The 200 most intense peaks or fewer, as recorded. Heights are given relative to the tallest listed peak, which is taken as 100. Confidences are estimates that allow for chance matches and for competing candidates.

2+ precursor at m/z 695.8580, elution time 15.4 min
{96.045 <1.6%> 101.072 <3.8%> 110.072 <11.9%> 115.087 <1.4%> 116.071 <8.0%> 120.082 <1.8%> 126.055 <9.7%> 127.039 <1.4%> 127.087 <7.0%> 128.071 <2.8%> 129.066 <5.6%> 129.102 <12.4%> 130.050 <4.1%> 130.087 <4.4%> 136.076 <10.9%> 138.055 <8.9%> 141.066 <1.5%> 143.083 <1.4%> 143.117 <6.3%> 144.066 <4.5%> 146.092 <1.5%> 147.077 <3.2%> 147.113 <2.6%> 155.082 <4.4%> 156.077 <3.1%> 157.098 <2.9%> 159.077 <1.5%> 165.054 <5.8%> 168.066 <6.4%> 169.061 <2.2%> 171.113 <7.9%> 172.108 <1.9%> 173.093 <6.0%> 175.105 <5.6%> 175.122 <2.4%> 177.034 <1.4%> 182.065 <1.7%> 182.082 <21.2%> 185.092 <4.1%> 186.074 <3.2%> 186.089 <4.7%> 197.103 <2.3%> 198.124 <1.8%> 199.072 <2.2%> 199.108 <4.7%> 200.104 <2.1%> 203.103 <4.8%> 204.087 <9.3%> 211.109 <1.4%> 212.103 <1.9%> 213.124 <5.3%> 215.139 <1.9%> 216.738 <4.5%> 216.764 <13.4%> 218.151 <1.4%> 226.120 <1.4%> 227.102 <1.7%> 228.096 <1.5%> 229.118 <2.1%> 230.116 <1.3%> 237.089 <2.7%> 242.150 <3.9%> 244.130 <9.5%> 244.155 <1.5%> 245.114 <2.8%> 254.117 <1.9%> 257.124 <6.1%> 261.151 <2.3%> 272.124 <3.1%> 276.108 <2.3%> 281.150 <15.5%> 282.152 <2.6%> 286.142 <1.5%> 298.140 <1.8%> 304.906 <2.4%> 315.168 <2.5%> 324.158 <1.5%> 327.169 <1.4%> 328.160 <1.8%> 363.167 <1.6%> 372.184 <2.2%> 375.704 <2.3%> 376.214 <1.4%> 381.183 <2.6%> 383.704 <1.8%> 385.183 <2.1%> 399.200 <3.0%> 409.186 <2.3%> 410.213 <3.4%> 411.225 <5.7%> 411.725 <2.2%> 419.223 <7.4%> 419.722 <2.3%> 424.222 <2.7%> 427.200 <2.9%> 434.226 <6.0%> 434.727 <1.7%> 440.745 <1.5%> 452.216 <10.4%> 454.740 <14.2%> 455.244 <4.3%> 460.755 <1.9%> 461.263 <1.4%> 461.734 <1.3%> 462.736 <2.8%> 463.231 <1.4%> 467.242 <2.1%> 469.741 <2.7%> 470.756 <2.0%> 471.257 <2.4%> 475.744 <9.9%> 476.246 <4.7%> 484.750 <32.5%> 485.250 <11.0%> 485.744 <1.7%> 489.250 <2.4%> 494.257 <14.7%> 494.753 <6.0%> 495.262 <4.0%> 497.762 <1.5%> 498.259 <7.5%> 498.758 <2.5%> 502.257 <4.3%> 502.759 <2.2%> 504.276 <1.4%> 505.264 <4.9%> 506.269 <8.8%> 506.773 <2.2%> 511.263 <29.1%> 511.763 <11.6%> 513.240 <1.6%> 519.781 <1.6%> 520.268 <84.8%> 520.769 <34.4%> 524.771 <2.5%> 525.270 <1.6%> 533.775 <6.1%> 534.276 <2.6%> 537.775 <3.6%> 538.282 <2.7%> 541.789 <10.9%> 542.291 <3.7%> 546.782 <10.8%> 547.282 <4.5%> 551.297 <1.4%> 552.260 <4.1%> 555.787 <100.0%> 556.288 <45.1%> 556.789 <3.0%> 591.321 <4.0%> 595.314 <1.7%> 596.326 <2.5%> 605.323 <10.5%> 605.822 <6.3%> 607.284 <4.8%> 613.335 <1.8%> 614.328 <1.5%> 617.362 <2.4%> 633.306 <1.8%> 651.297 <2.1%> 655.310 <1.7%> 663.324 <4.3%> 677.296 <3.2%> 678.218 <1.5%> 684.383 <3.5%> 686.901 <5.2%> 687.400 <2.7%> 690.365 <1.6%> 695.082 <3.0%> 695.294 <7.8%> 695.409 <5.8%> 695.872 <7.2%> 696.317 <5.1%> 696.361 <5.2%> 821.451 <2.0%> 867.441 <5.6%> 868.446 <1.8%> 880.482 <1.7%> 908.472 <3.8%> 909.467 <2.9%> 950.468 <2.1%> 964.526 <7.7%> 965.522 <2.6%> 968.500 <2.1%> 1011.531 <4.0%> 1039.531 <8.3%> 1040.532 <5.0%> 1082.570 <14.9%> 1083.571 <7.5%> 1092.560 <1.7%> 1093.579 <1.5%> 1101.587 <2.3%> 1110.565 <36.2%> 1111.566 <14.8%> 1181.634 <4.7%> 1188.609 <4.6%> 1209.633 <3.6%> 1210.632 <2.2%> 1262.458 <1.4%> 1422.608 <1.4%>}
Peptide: TTSHGRVGATAAVY, very strong, 99%
Chemical formula: C59H95N19O20
Theoretical neutral mass: 1389.7001 Da
Matched intensity: 60%
Protein: Histone H2A (HERILL_LOCUS12911, A0A7R8V2G8)
Position in protein: 41-54
Species: Hermetia illucens
Precursor neutral mass: 1389.701 Da
Assignments: 555.787 [b12++]; 520.268 [b11++]; 556.288 [b12++ isotope]; 1110.565 [b12]; 520.769 [b11++ isotope]; 484.750 [b10++]; 511.263 [b11-H2O++]; 182.082 [y1]; 281.150 [y2]; 1082.570 [a12]; 1111.566 [b12 isotope]; 129.102 [int(VG-CO)]; 110.072 [immonium H]; 511.763 [b11-H2O++ isotope]; 485.250 [b10++ isotope]; 136.076 [immonium Y]; 546.782 [b12-H2O++]; 605.323 [b13++]; 475.744 [b10-H2O++]; 244.130 [int(ATA)]; 1039.531 [b11]; 171.113 [int(AV)]; 964.526 [y10]; 1083.571 [a12 isotope]; 143.117 [int(AV-CO)]; 605.822 [b13++ isotope]; 434.226 [b9++]; 173.093 [int(AT)]; 129.066 [int(GA)]; 867.441 [b9]; 175.105 [a2]; 1040.532 [b11 isotope]; 203.103 [b2]; 1181.634 [a13]; 476.246 [b10-H2O++ isotope]; 1188.609 [y12]; 547.282 [b12-H2O++ isotope]; 155.082 [int(AT-H2O)]; 185.092 [b2-H2O]; 1011.531 [a11]; 242.150 [int(AAV)]; 101.072 [int(GA-CO)]; 1209.633 [b13]; 272.124 [b3-H2O]; 399.200 [a4]; 556.789 [b12++ 2nd isotope]; 157.098 [int(VG)]; 427.200 [b4]; 965.522 [y10 isotope]; 282.152 [y2 isotope]; 315.168 [int(ATAA)]; 409.186 [b4-H2O]; 1101.587 [y11]; 1210.632 [b13 isotope]; 968.500 [b10]; 868.446 [b9 isotope]; 595.314 [y6]; 434.727 [b9++ isotope]; 1092.560 [b12-H2O]; 143.083 [int(AA)]; 551.297 [y11++]; 115.087 [int(AA-CO)]; 226.120 [int(ATA-H2O)]

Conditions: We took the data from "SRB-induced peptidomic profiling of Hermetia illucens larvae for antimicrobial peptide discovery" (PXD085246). This sample is of Hermetia illucens origin. The sample: material: whole larvae; time: fifth-instar larvae, 24 h after challenge; treatment: untreated control; extract: 8 M urea lysate, ultrafiltration filtrate (peptides). Measurement was carried out with no protease digestion. Spectra were acquired by HCD fragmentation; the instrument was Q Exactive HF-X.